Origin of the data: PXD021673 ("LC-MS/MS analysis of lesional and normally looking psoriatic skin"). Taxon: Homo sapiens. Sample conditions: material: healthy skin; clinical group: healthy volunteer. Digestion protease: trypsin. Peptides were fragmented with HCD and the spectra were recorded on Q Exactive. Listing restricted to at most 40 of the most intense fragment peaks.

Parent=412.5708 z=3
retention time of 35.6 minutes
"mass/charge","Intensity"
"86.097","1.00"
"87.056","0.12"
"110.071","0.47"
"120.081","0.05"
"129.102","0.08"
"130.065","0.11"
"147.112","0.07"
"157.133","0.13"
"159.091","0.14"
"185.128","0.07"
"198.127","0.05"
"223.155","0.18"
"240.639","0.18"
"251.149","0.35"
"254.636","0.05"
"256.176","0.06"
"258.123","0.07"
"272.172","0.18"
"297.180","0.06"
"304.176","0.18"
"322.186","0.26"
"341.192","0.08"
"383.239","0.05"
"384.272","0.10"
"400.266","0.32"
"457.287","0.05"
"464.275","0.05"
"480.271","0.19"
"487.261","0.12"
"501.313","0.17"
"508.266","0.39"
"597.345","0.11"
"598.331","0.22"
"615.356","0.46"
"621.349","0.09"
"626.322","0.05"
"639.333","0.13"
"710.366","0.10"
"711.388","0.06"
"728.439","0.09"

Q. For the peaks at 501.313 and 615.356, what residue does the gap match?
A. Here the gap is 114.043, a match for asparagine (N) with its residue mass of 114.043.

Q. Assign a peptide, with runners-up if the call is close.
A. HLAWINTPRK (confidence 99%)

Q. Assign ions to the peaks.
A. y1 at 147.112; y3 at 400.266; y4 at 501.313; y5 at 615.356; y6 at 728.439; b2 at 251.149; b3 at 322.186; b4 at 508.266; b4++ at 254.636; b5 at 621.349; y1-H2O at 129.102; y3-NH3 at 383.239; y5-H2O at 597.345; y5-NH3 at 598.331; b3-H2O at 304.176; a2 at 223.155; a4 at 480.271; int(LA-CO) at 157.133; int(LA) at 185.128; int(AW) at 258.123; Imm-L/I at 86.097; Imm-N at 87.056; Imm-H at 110.071; Imm-W at 159.091

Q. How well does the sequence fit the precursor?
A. That is an error of -2.3 ppm, since the calculated m/z is 412.5718.

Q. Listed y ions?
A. y1, y3, y4, y5 and y6.

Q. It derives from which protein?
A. Peroxiredoxin-2 (PRDX2, P32119), residues 83 to 92 (other genes whose proteins hold it: 1).

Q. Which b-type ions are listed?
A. b2, b3, b4 and b5.